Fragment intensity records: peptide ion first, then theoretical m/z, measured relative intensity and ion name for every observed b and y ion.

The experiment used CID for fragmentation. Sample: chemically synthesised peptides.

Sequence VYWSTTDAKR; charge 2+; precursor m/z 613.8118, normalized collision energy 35
(175.119, 2) y1|(263.139, 18) b2|
(303.214, 3) y2|(346.190, 2) y6(2+)|
(374.251, 17) y3|(389.706, 3) y7(2+)|
(449.218, 9) b3|(482.746, 100) y8(2+)|
(489.278, 15) y4|(536.250, 7) b4|
(564.278, 50) y9(2+)|(590.326, 22) y5|
(637.298, 1) b5|(691.373, 33) y6|
(738.346, 2) b6|(778.405, 67) y7|
(853.373, 3) b7|(924.410, 3) b8|
(964.485, 63) y8|(1052.505, 2) b9

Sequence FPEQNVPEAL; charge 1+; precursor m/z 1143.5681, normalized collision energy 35
(374.171, 2) b3|(429.234, 8) y4|
(502.230, 4) b4|(528.303, 2) y5|
(616.273, 6) b5|(642.346, 2) y6|
(715.341, 100) b6|(770.404, 2) y7|
(812.394, 1) b7|(899.447, 3) y8|
(941.436, 10) b8|(996.500, 2) y9|
(1012.473, 34) b9

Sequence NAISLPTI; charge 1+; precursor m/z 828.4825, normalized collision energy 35
(299.171, 25) b3|(330.202, 68) y3|
(386.203, 30) b4|(443.286, 18) y4|
(499.287, 100) b5|(530.318, 20) y5|
(596.340, 5) b6|(643.403, 9) y6|
(697.388, 18) b7|(714.440, 2) y7

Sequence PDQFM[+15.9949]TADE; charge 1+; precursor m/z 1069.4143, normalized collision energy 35
(341.146, 5) b3|(435.172, 2) y4|
(488.214, 7) b4|(582.208, 9) y5|
(635.249, 18) b5|(729.276, 8) y6|
(736.297, 7) b6|(807.334, 32) b7|
(857.335, 6) y7|(922.361, 100) b8|
(972.362, 1) y8

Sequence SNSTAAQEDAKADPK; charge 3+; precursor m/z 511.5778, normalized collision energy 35
(202.082, 11) b2|(244.166, 72) y2|
(289.114, 3) b3|(315.184, 3) y6(2+)|
(372.698, 3) y7(2+)|(390.162, 1) b4|
(461.199, 3) b5|(501.249, 5) y9(2+)|
(536.767, 17) y10(2+)|(572.286, 21) y11(2+)|
(622.810, 21) y12(2+)|(645.284, 100) b13(2+)|
(666.326, 70) y13(2+)|(975.401, 1) b10|
(1001.490, 1) y9

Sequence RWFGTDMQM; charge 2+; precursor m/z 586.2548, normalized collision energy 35
(278.117, 15) y2|(343.188, 16) b2|
(382.180, 4) b6(2+)|(409.157, 18) y3|
(447.700, 30) b7(2+)|(490.256, 25) b3|
(511.729, 100) b8(2+)|(524.184, 15) y4|
(547.278, 6) b4|(625.232, 2) y5|
(648.325, 32) b5|(682.253, 11) y6|
(763.352, 28) b6|(829.322, 15) y7|
(894.393, 47) b7|(1022.451, 57) b8